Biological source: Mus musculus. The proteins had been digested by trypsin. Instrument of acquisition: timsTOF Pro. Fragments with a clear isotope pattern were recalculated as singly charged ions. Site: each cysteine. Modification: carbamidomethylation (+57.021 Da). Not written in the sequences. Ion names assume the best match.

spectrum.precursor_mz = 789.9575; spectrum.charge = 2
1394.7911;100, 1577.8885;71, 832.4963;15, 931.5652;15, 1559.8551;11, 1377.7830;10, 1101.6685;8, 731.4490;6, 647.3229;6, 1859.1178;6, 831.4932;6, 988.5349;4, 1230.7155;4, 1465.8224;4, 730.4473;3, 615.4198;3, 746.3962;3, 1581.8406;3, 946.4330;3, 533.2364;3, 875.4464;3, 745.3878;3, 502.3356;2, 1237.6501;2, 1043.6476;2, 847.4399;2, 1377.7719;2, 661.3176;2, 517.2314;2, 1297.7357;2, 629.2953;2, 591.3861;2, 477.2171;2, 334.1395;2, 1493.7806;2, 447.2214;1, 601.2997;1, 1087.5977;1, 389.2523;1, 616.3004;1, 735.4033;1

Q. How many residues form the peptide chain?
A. The peptide has 13 residues.

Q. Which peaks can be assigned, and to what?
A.
y5	661.32
y6 +K(hib)	875.45
y7 +I	988.53
y8 +V	1087.60
y10 +PL	1297.74
y11 +P	1394.79
y12 +A	1465.82
b6	591.39
y11-NH3	1377.77

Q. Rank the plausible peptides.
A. LAPPLVIK(hib)EDEIR (0.90)

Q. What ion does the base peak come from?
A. The signal at m/z 1394.7911 is annotated y11: the last 11 residues (PPLVIKEDEIR), charge 1+.

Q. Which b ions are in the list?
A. b6.